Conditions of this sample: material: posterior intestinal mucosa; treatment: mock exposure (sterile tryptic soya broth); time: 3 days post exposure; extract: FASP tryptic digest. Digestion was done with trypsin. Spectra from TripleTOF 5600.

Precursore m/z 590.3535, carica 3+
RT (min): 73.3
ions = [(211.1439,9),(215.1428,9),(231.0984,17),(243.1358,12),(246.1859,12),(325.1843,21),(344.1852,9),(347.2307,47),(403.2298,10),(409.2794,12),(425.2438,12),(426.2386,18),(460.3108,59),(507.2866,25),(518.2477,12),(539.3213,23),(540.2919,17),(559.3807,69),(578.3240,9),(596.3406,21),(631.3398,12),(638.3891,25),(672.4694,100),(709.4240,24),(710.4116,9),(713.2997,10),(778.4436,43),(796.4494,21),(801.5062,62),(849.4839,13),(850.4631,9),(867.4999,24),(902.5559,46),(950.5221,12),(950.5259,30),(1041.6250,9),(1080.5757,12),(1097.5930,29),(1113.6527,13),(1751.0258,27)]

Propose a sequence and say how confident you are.
1) IPLNTVASATELVITVK (0.98)

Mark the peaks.
211.1439  b2
231.0984  internal TE
243.1358  internal EL
246.1859  y2
344.1852  internal TEL
347.2307  y3
426.2386  internal PLNT
460.3108  y4
539.3213  b5
559.3807  y5
596.3406  internal PLNTVA
638.3891  b6
672.4694  y6
709.4240  b7
778.4436  b8-H2O
796.4494  b8
801.5062  y7
849.4839  b9-H2O
850.4631  b9-NH3
867.4999  b9
902.5559  y8
950.5259  b10-H2O
1080.5757  b11-NH3
1097.5930  b11
1113.6527  y11-H2O

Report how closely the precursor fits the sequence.
That is an error of +2.3 ppm, since the calculated m/z is 590.3521.

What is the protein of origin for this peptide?
Complement C3 (c3, P98093), residues 396 to 412 (other genes whose proteins hold it: 2).

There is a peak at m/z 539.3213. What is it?
The peak at m/z 539.3213 is assigned to b5, which represents the first 5 residues (IPLNT), charge 1+.